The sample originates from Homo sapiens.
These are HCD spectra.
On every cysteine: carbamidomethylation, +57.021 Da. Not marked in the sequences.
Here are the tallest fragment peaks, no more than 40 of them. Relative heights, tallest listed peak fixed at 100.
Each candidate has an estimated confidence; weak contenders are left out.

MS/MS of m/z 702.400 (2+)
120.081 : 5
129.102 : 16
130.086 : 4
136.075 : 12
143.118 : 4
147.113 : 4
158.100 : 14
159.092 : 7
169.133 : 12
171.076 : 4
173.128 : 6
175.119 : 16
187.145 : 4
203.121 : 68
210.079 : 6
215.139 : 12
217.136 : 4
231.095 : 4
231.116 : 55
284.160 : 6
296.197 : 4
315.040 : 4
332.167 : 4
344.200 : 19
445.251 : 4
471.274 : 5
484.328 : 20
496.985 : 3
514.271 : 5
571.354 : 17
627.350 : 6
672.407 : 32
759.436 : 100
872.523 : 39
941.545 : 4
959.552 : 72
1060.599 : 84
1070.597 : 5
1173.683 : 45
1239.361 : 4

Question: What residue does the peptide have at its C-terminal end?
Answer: Arginine (R)

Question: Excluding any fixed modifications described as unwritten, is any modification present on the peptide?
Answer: No modification to report.

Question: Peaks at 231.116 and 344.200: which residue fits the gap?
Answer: Gap: 113.084 | Match: leucine or isoleucine (L/I) | Residue mass: 113.084

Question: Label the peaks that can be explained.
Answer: 175.119 is y1 | 484.328 is y4 | 571.354 is y5 | 672.407 is y6 | 759.436 is y7 | 872.523 is y8 | 959.552 is y9 | 1060.599 is y10 | 1173.683 is y11 | 231.116 is b2 | 344.200 is b3 | 445.251 is b4 | 941.545 is y9-H2O | 471.274 is y9-H2O²⁺ | 514.271 is b5-H2O | 627.350 is b6-H2O | 203.121 is a2 | 187.145 is internal LT-CO | 215.139 is internal LT

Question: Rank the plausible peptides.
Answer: MVLTSLSTSPLVR - secure

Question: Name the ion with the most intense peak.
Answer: m/z 759.436 is labelled y7, which refers to the last 7 residues (STSPLVR), charge 1+.